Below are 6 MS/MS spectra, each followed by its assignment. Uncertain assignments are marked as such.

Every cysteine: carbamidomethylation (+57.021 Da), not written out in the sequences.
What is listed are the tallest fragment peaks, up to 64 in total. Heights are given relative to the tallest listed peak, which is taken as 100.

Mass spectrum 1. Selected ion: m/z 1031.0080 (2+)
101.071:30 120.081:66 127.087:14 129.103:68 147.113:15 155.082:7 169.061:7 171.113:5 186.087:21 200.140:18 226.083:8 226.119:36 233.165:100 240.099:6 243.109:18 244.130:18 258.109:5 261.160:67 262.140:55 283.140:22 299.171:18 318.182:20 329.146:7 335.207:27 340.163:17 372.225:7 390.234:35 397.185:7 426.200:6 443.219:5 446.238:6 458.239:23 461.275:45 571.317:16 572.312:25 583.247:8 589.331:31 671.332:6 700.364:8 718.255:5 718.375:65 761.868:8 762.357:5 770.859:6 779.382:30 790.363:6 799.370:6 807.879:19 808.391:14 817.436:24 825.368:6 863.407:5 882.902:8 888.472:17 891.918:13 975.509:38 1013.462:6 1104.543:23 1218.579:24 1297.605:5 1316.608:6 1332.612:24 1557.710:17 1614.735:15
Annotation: {"y1+": 147.113, "y2+": 262.140, "y3+": 390.234, "y4+": 461.275, "y5+": 589.331, "y6+": 718.375, "y7+": 817.436, "y8+": 888.472, "y9+": 975.509, "y10+": 1104.543, "y11+": 1218.579, "y14++": 779.382, "y15++": 807.879, "b2+": 261.160, "b3+": 318.182, "b4+": 446.238, "y1-H2O+": 129.103, "y2-H2O+": 244.130, "y3-H2O+": 372.225, "y5-H2O+": 571.317, "y5-NH3+": 572.312, "y6-H2O+": 700.364, "y14-NH3++": 770.859, "y15-NH3++": 799.370, "y16-NH3++": 863.407, "y17-NH3++": 891.918, "a2+": 233.165, "GP-CO internal": 127.087, "GP internal": 155.082, "LG internal": 171.113, "GQ internal": 186.087, "AK internal": 200.140, "PQ internal": 226.119, "EQ-H2O internal": 240.099, "QN internal": 243.109, "EQ internal": 258.109, "QGP internal": 283.140, "LGQ internal": 299.171, "EQA internal": 329.146, "PQN internal": 340.163, "GPQN internal": 397.185, "PQNNE internal": 583.247, "immonium Q": 101.071, "immonium F": 120.081}
Potential peptides:
1) FLGQGPQNNESAVEQAKDK as its M+1 isotope (confidence 98%)
Elemental formula: C87H138N26O32; Backbone bonds with an ion: 15 of 18; Protein match: Uncharacterized protein (NCU07287, Q7S980); Position in protein: 171-189

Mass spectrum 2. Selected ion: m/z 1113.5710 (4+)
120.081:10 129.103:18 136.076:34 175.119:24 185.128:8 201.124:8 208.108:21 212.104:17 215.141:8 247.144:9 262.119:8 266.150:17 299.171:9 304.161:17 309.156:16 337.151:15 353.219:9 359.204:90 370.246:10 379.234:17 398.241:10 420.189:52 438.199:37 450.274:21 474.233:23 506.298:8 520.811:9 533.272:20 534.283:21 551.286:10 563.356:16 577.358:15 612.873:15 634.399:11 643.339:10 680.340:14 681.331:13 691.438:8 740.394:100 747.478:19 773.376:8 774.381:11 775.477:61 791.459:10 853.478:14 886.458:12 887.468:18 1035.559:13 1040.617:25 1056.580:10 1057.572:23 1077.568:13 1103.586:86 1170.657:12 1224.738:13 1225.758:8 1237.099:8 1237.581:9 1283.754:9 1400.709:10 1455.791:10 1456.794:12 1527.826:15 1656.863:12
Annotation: {"y1+": 175.119, "y2+": 304.161, "y5+": 643.339, "y6+": 740.394, "y7+": 853.478, "y9+": 1077.568, "y11+": 1400.709, "y19++": 1237.099, "b7+": 775.477, "b10+": 1040.617, "b10++": 520.811, "b11++": 577.358, "b12+": 1224.738, "b12++": 612.873, "b7-H2O++": 379.234, "a7+": 747.478, "PPA internal": 266.150, "PALA internal": 353.219, "PPALA internal": 450.274, "PPALAL internal": 563.356, "immonium Y": 136.076}
Potential peptides:
1) KISLYGIPPALALAGYNAYTLYNEHWEHWSHLPPLEER as its M+2 isotope (confidence 65%)
2) KISLYGIPPALALAGYNAYTLYN[+0.9840]EHWEHWSHLPPLEER as its M+1 isotope (confidence 15%)
3) KISLYGIPPALALAGYN[+0.9840]AYTLYNEHWEHWSHLPPLEER as its M+1 isotope (confidence 5%)
Protein match: Cytochrome c oxidase subunit 13, mitochondrial (eat-5, V5IRD7); Position in protein: 62-99

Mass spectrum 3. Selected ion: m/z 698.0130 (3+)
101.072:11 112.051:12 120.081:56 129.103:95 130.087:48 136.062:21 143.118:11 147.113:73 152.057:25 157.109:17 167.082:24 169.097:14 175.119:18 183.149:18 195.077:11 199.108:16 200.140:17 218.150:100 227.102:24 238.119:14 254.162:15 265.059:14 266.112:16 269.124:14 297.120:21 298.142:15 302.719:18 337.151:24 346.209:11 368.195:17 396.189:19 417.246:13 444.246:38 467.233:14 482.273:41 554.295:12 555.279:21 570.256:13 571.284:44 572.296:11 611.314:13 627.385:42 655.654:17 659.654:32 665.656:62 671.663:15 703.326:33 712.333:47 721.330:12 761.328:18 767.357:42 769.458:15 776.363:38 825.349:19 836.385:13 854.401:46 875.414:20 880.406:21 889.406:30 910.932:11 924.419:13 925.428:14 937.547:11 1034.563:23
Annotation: {"y1+": 147.113, "y3+": 346.209, "y4+": 417.246, "y6+": 627.385, "y8+": 769.458, "y10+": 937.547, "y1-H2O+": 129.103, "y1-NH3+": 130.087, "b4-NH3+": 297.120, "b5-NH3+": 396.189, "a1+": 101.072, "immonium F": 120.081}
Potential peptides:
1) QGGAVAFASTPS[+79.9663]PAAAPIAAQK as its M+1 isotope (confidence 40%)
2) QGGAVAFAST[+79.9663]PSPAAAPIAAQK as its M+1 isotope (confidence 30%)
3) QGGAVAFAS[+79.9663]TPSPAAAPIAAQK as its M+1 isotope (confidence 10%)
Protein match: Actin binding protein (NCU10073, Q7S016); Position in protein: 409-430

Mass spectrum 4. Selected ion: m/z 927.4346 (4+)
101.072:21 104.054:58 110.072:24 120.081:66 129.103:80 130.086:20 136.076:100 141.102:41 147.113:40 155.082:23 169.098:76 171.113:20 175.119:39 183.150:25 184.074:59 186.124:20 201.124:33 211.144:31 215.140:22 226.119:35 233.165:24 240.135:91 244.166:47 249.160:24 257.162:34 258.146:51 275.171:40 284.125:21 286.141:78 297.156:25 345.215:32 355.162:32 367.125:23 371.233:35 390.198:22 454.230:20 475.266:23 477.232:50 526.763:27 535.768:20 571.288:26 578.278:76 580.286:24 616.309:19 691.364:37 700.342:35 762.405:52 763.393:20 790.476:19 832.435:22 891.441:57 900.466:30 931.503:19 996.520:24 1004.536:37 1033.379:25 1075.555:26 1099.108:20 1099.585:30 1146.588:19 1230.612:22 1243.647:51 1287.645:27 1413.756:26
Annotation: {"y1+": 147.113, "y2+": 275.171, "y3+": 390.198, "y4+": 477.232, "y5+": 578.278, "y6+": 691.364, "y7+": 762.405, "y8+": 891.441, "y9+": 1004.536, "y10+": 1075.555, "y11+": 1146.588, "y12+": 1243.647, "b7+": 700.342, "b9+": 900.466, "b12++": 580.286, "b13+": 1230.612, "y1-H2O+": 129.103, "y1-NH3+": 130.086, "y2-H2O+": 257.162, "y2-NH3+": 258.146, "b11-H2O++": 535.768, "b12-H2O++": 571.288, "AGP internal": 226.119, "PAA internal": 240.135, "DPA internal": 284.125, "AAGP internal": 297.156, "DPAA internal": 355.162, "immonium Q": 101.072, "immonium M": 104.054, "immonium H": 110.072, "immonium Y": 136.076}
Potential peptides:
1) YASHAGISLSTAAAAGPAAGGGGGMMMDPAAIEALTSDQK as its M+2 isotope (confidence 90%)
Elemental formula: C155H250N44O55S3; Backbone bonds with an ion: 16 of 39; Protein match: Fatty acid synthase subunit alpha (cel-1, V5IMT9); Position in protein: 291-330

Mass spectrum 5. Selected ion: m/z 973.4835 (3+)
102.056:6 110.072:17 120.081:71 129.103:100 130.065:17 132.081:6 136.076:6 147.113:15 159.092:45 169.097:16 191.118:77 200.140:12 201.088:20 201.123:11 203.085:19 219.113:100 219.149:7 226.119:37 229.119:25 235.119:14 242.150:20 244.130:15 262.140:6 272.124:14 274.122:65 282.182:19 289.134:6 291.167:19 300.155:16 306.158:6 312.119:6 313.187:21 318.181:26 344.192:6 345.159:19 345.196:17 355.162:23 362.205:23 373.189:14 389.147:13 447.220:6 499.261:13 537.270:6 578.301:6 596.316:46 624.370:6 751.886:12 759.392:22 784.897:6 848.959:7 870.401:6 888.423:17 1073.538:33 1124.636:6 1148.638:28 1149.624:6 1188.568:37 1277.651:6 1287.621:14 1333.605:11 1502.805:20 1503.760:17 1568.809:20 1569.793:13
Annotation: {"y1+": 147.113, "y3+": 291.167, "y4+": 362.205, "y5+": 499.261, "y6+": 596.316, "y8+": 888.423, "y10+": 1073.538, "y10++": 537.270, "y11+": 1188.568, "y12+": 1287.621, "y15+": 1568.809, "y15++": 784.897, "y16++": 848.959, "b2+": 219.113, "b3+": 318.181, "b4+": 447.220, "y1-H2O+": 129.103, "y4-H2O+": 344.192, "y6-H2O+": 578.301, "y8-H2O+": 870.401, "a2+": 191.118, "PA internal": 169.097, "EA internal": 201.088, "VE-CO internal": 201.123, "VE internal": 229.119, "PH internal": 235.119, "DK internal": 244.130, "VN[+0.9840]G internal": 272.124, "PAL internal": 282.182, "VEA internal": 300.155, "PHA internal": 306.158, "SWD internal": 389.147, "immonium E": 102.056, "immonium H": 110.072, "immonium F": 120.081, "immonium Y": 136.076, "immonium W": 159.092}
Potential peptides:
1) AFVEAEWSWDKPALVN[+0.9840]GKEYPHASGK as its M+1 isotope (confidence 90%)
Elemental formula: C135H193N33O40; Backbone bonds with an ion: 14 of 25; Protein match: Elongation factor 1-gamma (NCU03826, Q7S7R7); Position in protein: 380-405

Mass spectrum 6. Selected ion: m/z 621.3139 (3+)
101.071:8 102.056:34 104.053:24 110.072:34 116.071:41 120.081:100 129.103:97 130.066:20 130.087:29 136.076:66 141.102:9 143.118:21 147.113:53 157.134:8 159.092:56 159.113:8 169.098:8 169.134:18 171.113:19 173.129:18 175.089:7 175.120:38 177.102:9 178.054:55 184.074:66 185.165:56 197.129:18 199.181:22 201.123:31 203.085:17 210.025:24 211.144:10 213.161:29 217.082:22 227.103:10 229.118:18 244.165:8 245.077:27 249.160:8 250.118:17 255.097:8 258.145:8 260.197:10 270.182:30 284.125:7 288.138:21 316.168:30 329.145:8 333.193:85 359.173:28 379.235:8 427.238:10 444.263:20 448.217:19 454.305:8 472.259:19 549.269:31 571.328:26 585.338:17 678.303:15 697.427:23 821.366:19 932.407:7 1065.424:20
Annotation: {"y1+": 147.113, "y2+": 333.193, "y3+": 448.217, "y4+": 549.269, "y5+": 678.303, "y6+": 821.366, "y8+": 1065.424, "b2+": 213.161, "b3+": 270.182, "b6+": 571.328, "y1-H2O+": 129.103, "y1-NH3+": 130.087, "y2-NH3+": 316.168, "y7-H2O+": 932.407, "a2+": 185.165, "GVM internal": 288.138, "GVMA internal": 359.173, "immonium E": 102.056, "immonium M": 104.053, "immonium W": 159.092}
Potential peptides:
1) VLGVMALLDEE[+14.0157]ETDWK (confidence 80%)
2) VLGVMALLDEEE[+14.0157]TDWK (confidence 5%)
Protein match: Inorganic pyrophosphatase (ipp-1, Q6MVH7); Position in protein: 142-157

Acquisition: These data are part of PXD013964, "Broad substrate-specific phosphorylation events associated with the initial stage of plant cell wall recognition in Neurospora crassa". The sample analysed here came from Neurospora crassa. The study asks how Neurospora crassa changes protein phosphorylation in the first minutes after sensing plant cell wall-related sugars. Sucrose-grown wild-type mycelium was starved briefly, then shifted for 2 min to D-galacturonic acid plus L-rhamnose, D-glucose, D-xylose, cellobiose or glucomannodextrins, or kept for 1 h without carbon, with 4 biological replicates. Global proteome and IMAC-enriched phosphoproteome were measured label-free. The peptides come from proteins digested with trypsin. Instrument used: Q Exactive.